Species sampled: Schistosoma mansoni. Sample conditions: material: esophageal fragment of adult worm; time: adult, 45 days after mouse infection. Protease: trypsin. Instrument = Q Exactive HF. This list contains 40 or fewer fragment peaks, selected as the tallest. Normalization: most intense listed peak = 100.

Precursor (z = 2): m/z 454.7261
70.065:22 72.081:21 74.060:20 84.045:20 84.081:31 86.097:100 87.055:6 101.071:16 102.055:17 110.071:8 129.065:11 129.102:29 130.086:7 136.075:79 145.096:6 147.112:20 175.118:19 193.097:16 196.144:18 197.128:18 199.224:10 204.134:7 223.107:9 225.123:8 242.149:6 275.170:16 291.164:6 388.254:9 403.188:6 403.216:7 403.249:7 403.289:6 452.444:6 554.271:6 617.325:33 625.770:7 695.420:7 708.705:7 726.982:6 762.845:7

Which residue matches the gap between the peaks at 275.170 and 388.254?
The gap amounts to 113.084; the matching residue is leucine or isoleucine (L/I) at residue mass 113.084.

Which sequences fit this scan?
{"AGYNDIAGK": "high"}

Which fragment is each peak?
86.097 [immonium L/I], 136.075 [immonium Y], 617.325 [y6], 84.081 [immonium K-17], 129.102 [y1-18], 147.112 [y1], 101.071 [a2], 275.170 [y3], 129.065 [b2], 388.254 [y4], 130.086 [y1-17], 204.134 [y2], 87.055 [immonium N], 242.149 [int(IAG)]

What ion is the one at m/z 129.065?
Peak m/z 129.065 -> b2: the first 2 residues (AG), charge 1+.

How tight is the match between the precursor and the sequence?
The calculated m/z is 454.7272, so the error is -2.5 ppm.

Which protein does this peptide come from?
Ceramidase (A0A3Q0KUG7), residues 70 to 78.